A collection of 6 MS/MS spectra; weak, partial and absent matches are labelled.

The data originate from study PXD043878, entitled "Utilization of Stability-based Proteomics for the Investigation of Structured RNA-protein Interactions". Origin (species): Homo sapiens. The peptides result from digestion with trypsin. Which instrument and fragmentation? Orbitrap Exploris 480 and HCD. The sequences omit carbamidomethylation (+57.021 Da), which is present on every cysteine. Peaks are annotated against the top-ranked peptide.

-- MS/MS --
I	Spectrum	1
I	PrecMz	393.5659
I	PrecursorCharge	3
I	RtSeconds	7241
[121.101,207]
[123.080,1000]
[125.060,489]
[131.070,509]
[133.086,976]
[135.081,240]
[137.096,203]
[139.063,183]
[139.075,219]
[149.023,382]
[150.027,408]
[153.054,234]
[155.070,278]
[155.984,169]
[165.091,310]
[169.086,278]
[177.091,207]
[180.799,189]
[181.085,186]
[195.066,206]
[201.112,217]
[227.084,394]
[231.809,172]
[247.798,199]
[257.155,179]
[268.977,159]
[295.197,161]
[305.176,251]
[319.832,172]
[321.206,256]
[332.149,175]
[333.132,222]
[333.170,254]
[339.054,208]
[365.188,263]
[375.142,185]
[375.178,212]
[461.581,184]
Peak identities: none
ID: no confident match
Neutral mass: 1177.676 Da

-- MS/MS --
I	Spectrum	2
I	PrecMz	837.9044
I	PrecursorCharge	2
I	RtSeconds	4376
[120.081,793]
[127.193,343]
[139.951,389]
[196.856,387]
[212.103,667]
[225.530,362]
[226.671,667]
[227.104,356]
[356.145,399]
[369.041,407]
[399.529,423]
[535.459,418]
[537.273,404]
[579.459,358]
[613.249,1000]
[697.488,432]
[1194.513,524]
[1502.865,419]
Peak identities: 537.273 is b5; 120.081 is imm F
ID: RPGEPFNGQMVTEGR - 35%
Neutral mass: 1673.794 Da

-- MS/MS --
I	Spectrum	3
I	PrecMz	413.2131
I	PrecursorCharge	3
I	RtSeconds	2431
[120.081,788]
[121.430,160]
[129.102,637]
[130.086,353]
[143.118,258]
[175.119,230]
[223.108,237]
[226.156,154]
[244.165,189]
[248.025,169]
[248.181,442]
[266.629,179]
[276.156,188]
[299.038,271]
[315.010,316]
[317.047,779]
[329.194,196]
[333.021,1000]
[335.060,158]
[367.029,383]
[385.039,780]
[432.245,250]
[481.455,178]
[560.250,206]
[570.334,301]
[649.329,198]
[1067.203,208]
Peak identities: none
ID: no reliable match
Neutral mass: 1236.617 Da

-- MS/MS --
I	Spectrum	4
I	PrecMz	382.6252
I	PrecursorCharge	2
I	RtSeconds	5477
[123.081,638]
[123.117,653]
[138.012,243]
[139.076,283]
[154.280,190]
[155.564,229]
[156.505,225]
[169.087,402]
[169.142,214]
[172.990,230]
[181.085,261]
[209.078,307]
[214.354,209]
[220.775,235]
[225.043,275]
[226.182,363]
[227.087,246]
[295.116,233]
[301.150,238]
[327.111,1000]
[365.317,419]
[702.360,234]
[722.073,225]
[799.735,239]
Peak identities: none
ID: unidentified
Neutral mass: 763.236 Da

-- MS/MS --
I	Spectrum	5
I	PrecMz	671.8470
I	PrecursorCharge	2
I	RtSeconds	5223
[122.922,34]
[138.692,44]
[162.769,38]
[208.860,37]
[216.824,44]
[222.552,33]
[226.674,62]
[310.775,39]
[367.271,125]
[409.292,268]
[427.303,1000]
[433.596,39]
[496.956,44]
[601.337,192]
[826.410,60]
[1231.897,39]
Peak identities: none
ID: unidentified
Neutral mass: 1341.679 Da

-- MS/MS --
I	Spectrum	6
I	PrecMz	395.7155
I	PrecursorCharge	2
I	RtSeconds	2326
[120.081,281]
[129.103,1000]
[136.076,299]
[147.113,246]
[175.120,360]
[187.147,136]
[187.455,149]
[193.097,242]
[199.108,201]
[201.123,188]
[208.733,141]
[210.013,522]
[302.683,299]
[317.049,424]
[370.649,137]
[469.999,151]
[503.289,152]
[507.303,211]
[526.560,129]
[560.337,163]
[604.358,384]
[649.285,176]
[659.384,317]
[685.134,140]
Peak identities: none
ID: not identified
Neutral mass: 789.416 Da